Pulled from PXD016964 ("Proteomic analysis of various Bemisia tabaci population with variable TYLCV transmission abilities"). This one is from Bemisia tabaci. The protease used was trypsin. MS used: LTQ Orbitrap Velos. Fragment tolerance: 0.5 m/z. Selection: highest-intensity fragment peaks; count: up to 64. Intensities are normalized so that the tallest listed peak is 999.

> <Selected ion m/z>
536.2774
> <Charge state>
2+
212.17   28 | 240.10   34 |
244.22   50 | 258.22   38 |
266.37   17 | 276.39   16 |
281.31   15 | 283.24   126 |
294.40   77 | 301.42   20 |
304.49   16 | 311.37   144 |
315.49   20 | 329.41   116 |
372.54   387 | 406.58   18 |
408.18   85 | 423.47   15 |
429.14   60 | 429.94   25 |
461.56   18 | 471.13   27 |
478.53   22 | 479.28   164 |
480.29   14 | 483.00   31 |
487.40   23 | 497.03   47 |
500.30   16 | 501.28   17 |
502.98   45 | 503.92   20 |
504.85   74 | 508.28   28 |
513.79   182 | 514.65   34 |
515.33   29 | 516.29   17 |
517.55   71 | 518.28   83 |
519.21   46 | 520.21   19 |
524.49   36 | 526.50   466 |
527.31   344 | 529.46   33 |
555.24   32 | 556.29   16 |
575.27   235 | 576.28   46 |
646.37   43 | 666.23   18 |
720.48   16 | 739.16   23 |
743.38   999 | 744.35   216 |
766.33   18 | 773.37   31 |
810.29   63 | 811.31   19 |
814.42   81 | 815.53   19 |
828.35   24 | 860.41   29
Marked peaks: 743.38 [y7]; 372.54 [y7^2]; 575.27 [y5]; 744.35 [y7 isotope]; 479.28 [b6-H2O]; 408.18 [b5-H2O]; 814.42 [y8]; 810.29 [b9-H2O]; 244.22 [y2]; 646.37 [y6]; 258.22 [b3]; 240.10 [b3-H2O]; 828.35 [b9]; 815.53 [y8 isotope]; 811.31 [b9-H2O isotope]; 480.29 [b6-H2O isotope]
Leading candidate: EGAAPAPYAPK
Est. probability: 99%
Theoretical neutral mass: 1070.5397 Da
Precursor mass error: +0.5 ppm
Matched intensity: 48%
From protein: Cuticular protein (BEMITA_LOCUS4203, A0A9P0G1F7)
Position in protein: 107-117
Neutral mass: 1070.540 Da